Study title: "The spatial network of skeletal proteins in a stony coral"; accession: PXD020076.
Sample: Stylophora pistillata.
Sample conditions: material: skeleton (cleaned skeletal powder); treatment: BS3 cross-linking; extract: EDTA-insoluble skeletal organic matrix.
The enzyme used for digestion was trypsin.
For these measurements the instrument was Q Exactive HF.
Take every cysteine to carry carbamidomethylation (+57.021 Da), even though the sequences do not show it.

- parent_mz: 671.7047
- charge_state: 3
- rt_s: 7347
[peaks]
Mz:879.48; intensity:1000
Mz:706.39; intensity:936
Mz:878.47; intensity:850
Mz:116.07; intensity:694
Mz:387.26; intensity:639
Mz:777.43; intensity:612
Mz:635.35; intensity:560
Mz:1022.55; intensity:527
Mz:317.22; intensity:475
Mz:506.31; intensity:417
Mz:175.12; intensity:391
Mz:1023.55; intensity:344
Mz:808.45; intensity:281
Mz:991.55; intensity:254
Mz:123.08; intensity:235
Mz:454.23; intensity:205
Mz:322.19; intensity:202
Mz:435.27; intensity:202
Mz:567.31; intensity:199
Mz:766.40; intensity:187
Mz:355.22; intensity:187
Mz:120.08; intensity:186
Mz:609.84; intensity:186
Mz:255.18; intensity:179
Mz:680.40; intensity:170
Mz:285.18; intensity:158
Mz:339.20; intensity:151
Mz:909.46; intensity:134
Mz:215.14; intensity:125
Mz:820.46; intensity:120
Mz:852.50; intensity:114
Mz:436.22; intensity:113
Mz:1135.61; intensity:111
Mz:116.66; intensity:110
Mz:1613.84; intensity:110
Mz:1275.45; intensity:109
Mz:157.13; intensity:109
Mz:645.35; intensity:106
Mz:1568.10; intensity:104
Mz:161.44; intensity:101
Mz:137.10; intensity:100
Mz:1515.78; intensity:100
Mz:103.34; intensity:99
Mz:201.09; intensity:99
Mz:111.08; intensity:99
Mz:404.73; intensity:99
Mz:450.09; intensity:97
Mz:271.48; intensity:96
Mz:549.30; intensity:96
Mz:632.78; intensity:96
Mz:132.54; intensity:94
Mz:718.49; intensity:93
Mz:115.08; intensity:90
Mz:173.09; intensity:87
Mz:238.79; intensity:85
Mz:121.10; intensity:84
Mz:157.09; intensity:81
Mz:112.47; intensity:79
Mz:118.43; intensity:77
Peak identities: 120.08 immonium F, 173.09 internal TA, 175.12 y1+, 201.09 internal EA, 215.14 internal LT, 322.19 y2+, 339.20 internal PGAI, 435.27 y3+, 454.23 internal PGAID, 506.31 y4+, 567.31 internal PGAIDL, 609.84 y11++, 635.35 y5+, 645.35 b13-H2O++, 706.39 y6+, 777.43 y7+, 878.47 y8+, 991.55 y9+, 1022.55 b10+
Candidates, best first:
1. VPGAIDLEAK(+27.99)LTAAEALFR	85%
2. (+27.99)-VPGAIDLEAKLTAAEALFR	5%
The fragments leave the site open.
PTMs: formylation on K10; Formula: C91H149N23O28; Monoisotopic mass: 2012.0942 Da; Precursor error: -1.0 ppm; Matched intensity: 46%; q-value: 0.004; Protein's organism: Stylophora pistillata; Stretches of unproven order: V1-E8, A9-K10